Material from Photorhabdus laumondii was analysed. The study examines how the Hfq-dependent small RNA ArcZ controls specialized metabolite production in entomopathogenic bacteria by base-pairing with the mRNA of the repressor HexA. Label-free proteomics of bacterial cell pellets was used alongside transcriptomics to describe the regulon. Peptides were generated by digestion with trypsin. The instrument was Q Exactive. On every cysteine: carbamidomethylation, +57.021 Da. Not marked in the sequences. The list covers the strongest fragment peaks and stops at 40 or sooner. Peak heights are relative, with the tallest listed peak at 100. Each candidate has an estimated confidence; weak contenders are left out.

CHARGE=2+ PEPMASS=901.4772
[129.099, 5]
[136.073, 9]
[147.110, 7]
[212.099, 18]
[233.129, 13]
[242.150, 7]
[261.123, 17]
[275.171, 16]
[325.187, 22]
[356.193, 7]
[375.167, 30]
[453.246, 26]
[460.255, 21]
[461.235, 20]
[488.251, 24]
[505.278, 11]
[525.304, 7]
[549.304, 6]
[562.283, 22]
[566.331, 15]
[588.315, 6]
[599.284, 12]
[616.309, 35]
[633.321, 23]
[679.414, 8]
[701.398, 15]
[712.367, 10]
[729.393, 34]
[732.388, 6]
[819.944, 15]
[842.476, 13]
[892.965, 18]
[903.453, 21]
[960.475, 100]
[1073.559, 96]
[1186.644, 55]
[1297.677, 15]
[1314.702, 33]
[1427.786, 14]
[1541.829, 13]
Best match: YPNLQIIGGNVATGEGAK, 99%
Elemental formula: C79H128N22O26
Error: +1.6 ppm
Share of listed intensity explained: 95%
Cleavages seen: 13 of 17
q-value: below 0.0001
Protein: Inosine-5'-monophosphate dehydrogenase (guaB, A0A6L9JFE6)
Matched peaks:
275.171	y3
461.235	y5
562.283	y6
633.321	y7
732.388	y8
903.453	y10
960.475	y11
1073.559	y12
1186.644	y13
1314.702	y14
1427.786	y15
1541.829	y16
819.944	y17^2
261.123	b2
375.167	b3
488.251	b4
616.309	b5
729.393	b6
842.476	b7
129.099	y1-H2O
1297.677	y14-NH3
599.284	b5-NH3
712.367	b6-NH3
233.129	a2
460.255	a4
588.315	a5
701.398	a6
892.965	prec-NH3^2
212.099	internal PN
242.150	internal LQ
325.187	internal PNL
356.193	internal NLQ
453.246	internal PNLQ
566.331	internal PNLQI
679.414	internal PNLQII